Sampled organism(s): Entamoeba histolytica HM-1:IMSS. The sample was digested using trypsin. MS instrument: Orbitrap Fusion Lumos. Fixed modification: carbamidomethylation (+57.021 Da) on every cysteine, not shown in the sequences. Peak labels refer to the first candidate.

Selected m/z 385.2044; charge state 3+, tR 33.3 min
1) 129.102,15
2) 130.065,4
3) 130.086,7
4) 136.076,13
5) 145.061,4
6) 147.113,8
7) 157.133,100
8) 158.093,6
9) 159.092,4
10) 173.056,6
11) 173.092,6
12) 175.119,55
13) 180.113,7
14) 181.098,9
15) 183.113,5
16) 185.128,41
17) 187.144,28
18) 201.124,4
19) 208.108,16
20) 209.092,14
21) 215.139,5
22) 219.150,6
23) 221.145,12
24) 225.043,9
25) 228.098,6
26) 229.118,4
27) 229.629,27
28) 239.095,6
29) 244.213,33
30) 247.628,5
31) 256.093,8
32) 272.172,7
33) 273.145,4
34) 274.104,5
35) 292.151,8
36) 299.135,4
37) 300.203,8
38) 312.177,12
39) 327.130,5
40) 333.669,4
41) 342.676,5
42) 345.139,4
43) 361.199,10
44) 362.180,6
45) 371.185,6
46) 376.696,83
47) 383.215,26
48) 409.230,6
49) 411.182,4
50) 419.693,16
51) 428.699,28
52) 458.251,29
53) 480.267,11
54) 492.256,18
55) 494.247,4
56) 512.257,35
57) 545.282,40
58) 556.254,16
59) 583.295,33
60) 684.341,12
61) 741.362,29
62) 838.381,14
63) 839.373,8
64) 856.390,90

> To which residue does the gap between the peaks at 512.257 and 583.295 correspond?
The gap equals 71.038 and corresponds to alanine (A), which has a residue mass of 71.037.

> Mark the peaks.
- a2, 157.133
- y8, 856.390
- y1, 175.119
- b2, 185.128
- y4, 512.257
- y5, 583.295
- y7, 741.362
- y8++, 428.699
- y3, 383.215
- y8-H2O++, 419.693
- y8-H2O, 838.381
- y6, 684.341
- y2, 312.177
- y5++, 292.151
- N[Deamidated]GT-H2O internal, 256.093
- y7++, 371.185
- y7-H2O++, 362.180
- TA internal, 173.092
- N[Deamidated]G internal, 173.056
- y1-NH3, 158.093
- N[Deamidated]GT internal, 274.104
- y6++, 342.676
- y4-H2O++, 247.628
- IN[Deamidated] internal, 229.118
- N[Deamidated]GTA internal, 345.139
- N[Deamidated]G-CO internal, 145.061
- IN[Deamidated]-CO internal, 201.124
- y4-H2O, 494.247
- y6-H2O++, 333.669

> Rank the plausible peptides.
LAIN[Deamidated]GTAEAHR
Match probability: 99%

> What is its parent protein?
Xaa-Pro dipeptidase (EHI_010070, C4M0S1), residues 186 to 196.

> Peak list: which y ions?
y1, y2, y3, y4, y5, y6, y7 and y8.

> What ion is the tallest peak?
That peak, m/z 157.133, is a2: the first 2 residues (LA), charge 1+, minus CO.

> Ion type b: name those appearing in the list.
b2.